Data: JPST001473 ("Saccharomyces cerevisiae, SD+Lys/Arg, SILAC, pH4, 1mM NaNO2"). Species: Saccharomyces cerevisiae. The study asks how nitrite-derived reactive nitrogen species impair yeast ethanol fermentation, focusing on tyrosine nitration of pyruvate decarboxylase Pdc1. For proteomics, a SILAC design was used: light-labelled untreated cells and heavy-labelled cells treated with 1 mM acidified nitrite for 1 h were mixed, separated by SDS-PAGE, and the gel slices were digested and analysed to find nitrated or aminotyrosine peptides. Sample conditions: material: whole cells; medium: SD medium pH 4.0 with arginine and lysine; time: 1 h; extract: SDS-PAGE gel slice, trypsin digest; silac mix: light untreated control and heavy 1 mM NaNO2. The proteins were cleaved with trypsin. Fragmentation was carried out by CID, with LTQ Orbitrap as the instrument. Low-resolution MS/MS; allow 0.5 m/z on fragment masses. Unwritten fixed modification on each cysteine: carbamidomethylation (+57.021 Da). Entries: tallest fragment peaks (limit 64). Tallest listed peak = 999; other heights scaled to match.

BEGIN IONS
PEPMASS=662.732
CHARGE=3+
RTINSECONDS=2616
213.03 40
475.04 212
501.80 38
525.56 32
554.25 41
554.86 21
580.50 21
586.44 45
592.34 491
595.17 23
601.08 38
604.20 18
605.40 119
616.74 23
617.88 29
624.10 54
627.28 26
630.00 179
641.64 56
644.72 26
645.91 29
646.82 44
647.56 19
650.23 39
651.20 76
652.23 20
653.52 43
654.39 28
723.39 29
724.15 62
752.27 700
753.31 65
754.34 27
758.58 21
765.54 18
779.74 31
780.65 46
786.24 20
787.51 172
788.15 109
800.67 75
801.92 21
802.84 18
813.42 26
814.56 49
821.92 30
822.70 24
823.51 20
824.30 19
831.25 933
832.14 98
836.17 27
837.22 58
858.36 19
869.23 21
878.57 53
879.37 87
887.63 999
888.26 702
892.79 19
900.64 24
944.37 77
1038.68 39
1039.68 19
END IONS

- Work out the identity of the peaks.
  887.63	y16++
831.25	y15++
752.27	y13++
592.34	y16+++
475.04	y8++
630.00	y17+++
787.51	y14++
879.37	y16-NH3++
213.03	b2
1038.68	b10
1039.68	b10 isotope

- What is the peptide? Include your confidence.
  VLLSAPLSKELRAQYGIK
Probability: 0.99